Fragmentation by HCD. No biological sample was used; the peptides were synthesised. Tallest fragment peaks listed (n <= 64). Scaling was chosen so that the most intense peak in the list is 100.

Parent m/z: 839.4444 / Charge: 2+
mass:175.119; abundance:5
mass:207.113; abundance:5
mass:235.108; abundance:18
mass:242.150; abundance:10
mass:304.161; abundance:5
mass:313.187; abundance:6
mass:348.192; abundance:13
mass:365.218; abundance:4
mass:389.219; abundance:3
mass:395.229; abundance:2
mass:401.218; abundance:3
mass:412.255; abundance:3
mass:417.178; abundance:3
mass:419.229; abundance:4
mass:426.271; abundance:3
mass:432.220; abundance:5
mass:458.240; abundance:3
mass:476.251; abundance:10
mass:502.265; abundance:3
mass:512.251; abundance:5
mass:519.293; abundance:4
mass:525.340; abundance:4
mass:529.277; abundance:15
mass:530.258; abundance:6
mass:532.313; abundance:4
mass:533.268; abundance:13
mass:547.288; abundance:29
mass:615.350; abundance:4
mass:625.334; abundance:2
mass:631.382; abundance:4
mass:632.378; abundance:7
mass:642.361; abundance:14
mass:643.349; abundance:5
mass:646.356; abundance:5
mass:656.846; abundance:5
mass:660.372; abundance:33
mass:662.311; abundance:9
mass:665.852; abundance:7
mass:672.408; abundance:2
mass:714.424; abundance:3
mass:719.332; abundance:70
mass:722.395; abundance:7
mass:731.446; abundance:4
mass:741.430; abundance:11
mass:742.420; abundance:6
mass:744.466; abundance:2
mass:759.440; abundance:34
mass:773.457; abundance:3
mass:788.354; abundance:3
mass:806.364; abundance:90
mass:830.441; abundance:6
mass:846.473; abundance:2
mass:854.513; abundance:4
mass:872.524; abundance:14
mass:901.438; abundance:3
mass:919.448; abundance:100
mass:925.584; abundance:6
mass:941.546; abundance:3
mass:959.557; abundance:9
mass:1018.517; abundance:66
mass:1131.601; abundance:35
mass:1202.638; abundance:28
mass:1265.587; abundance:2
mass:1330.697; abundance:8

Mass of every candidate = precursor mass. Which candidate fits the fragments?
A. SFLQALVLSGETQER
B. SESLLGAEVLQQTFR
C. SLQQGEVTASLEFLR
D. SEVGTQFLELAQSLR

A.

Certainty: 99%
Interpreted peaks: 175.119 (y1), 207.113 (a2), 235.108 (b2), 242.150 (int LQ), 304.161 (y2), 313.187 (int LQA), 348.192 (b3), 389.219 (int FLQ), 412.255 (int QALV), 426.271 (int LQAL), 432.220 (y3), 458.240 (b4-H2O), 476.251 (b4), 519.293 (a5), 529.277 (b5-H2O), 530.258 (b5-NH3), 533.268 (y4), 547.288 (b5), 632.378 (a6), 642.361 (b6-H2O), 643.349 (b6-NH3), 656.846 (y12-H2O^2), 660.372 (b6), 662.311 (y5), 665.852 (y12^2), 719.332 (y6), 722.395 (y13^2), 731.446 (a7), 741.430 (b7-H2O), 742.420 (b7-NH3), 759.440 (b7), 788.354 (y7-H2O), 806.364 (y7), 830.441 (precursor-H2O^2), 854.513 (b8-H2O), 872.524 (b8), 901.438 (y8-H2O), 919.448 (y8), 941.546 (b9-H2O), 959.557 (b9), 1018.517 (y9), 1131.601 (y10), 1202.638 (y11), 1330.697 (y12)